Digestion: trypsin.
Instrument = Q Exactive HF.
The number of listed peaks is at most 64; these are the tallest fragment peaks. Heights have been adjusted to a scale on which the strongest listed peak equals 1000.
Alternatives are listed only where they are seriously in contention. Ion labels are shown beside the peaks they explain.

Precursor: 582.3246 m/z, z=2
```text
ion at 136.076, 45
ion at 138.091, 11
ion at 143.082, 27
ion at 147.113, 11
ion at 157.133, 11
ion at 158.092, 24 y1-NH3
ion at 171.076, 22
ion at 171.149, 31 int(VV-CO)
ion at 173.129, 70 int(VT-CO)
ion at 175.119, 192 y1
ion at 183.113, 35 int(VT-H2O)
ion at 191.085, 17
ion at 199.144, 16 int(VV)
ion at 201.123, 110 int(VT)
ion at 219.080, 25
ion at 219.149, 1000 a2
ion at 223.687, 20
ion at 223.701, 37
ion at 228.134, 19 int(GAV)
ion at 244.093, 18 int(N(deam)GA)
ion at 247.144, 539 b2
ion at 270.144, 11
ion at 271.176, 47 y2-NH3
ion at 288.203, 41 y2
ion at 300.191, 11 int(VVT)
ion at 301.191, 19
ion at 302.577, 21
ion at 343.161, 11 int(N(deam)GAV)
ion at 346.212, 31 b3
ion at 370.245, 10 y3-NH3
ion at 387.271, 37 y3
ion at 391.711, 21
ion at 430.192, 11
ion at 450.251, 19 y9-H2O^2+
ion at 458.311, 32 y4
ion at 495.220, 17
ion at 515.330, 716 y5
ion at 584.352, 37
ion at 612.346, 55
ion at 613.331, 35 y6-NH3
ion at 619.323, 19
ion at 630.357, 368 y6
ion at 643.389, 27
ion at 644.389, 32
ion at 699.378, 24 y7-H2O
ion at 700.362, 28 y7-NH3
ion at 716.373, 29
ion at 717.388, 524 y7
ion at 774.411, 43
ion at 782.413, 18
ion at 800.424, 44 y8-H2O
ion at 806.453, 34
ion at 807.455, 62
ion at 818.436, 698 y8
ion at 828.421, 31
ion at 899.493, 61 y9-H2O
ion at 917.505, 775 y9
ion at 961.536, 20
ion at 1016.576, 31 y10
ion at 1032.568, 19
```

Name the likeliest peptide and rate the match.
FVVTSN(deam)GAVLR
Reliability: firm, 99%

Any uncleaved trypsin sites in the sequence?
No site was missed.

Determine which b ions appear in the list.
b2 and b3.